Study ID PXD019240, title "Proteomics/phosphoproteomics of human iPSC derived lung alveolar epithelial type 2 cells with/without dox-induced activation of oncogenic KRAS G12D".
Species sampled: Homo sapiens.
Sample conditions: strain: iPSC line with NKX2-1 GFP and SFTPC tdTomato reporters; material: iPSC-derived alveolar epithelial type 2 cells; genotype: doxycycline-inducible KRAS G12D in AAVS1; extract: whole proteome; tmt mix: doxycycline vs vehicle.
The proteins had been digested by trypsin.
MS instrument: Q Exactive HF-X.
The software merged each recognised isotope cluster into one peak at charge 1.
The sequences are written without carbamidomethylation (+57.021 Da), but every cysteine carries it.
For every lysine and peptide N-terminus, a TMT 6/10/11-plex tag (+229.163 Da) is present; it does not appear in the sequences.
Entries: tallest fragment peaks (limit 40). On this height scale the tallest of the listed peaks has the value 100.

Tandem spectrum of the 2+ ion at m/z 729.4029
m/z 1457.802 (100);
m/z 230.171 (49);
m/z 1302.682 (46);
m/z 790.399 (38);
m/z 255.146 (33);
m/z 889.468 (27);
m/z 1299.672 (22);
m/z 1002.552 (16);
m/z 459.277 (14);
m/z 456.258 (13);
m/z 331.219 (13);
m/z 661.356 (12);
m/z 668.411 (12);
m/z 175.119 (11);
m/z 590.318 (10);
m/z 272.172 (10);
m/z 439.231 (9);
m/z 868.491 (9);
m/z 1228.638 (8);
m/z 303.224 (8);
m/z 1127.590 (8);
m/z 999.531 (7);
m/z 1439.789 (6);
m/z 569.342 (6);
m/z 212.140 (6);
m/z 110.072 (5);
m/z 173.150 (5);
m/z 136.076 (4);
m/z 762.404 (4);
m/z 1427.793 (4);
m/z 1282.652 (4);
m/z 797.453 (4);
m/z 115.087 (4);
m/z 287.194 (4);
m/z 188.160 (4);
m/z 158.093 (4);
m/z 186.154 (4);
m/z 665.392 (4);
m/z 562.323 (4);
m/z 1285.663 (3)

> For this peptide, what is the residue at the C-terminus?
That is arginine (R).

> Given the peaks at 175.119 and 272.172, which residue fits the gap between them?
The spacing comes out at 97.053. That corresponds to proline (P), residue mass 97.053.

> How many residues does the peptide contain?
Residues: 11.

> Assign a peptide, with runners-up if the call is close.
1. TQMAEVLPSPR, probability 0.99

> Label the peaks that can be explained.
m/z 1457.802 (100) precursor;
m/z 230.171 (49) tag ion;
m/z 1302.682 (46) none;
m/z 790.399 (38) b(5);
m/z 255.146 (33) y(2)-17;
m/z 889.468 (27) b(6);
m/z 1299.672 (22) none;
m/z 1002.552 (16) b(7);
m/z 459.277 (14) b(2);
m/z 456.258 (13) y(4);
m/z 331.219 (13) b(1);
m/z 661.356 (12) b(4);
m/z 668.411 (12) y(6);
m/z 175.119 (11) y(1);
m/z 590.318 (10) b(3);
m/z 272.172 (10) y(2);
m/z 439.231 (9) y(4)-17;
m/z 868.491 (9) y(8);
m/z 1228.638 (8) none;
m/z 303.224 (8) a(1);
m/z 1127.590 (8) y(10);
m/z 999.531 (7) y(9);
m/z 1439.789 (6) none;
m/z 569.342 (6) y(5);
m/z 212.140 (6) none;
m/z 110.072 (5) none;
m/z 173.150 (5) none;
m/z 136.076 (4) none;
m/z 762.404 (4) a(5);
m/z 1427.793 (4) none;
m/z 1282.652 (4) none;
m/z 797.453 (4) y(7);
m/z 115.087 (4) none;
m/z 287.194 (4) none;
m/z 188.160 (4) none;
m/z 158.093 (4) y(1)-17;
m/z 186.154 (4) none;
m/z 665.392 (4) none;
m/z 562.323 (4) a(3);
m/z 1285.663 (3) none